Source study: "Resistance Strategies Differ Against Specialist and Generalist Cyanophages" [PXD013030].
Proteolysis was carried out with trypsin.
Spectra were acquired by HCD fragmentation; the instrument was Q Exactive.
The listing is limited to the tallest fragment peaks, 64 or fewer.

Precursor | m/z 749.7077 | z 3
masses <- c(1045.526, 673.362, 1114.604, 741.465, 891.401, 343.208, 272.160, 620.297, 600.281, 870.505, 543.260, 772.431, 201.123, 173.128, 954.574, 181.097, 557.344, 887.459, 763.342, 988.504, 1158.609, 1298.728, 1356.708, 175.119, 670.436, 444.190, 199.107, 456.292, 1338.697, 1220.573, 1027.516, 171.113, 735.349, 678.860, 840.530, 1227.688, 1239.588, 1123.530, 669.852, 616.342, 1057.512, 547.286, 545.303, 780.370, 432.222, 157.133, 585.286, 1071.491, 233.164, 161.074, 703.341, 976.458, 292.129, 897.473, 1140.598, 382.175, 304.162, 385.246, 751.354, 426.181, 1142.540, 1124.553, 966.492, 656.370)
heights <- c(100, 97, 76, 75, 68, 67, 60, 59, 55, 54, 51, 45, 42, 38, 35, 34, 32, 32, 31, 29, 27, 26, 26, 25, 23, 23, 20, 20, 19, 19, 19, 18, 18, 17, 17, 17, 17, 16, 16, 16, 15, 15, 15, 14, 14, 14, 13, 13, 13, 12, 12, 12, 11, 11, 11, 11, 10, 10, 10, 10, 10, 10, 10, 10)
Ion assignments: 175.12 is y1, 304.16 is y2, 432.22 is y3, 545.30 is y4, 616.34 is y5, 673.36 is y6, 772.43 is y7, 887.46 is y8, 988.50 is y9, 1045.53 is y10, 1158.61 is y11, 1356.71 is y13, 678.86 is y13++, 444.19 is b4, 543.26 is b5, 600.28 is b6, 763.34 is b7, 891.40 is b8, 1027.52 is y10-H2O, 1140.60 is y11-H2O, 1338.70 is y13-H2O, 669.85 is y13-H2O++, 426.18 is b4-H2O, 1071.49 is b10-H2O, 161.07 is a1, 735.35 is a7, 171.11 is internal AV, 181.10 is internal PT-H2O, 199.11 is internal PT, 272.16 is internal TLG, 292.13 is internal YQ, 585.29 is internal PTLGTD
Possible sequences:
  [+57.0215]-MPSAVGYQPTLGTDVGALQER | possible
  M[+57.0215]PSAVGYQPTLGTDVGALQER | unlikely
Precursor neutral mass: 2246.101 Da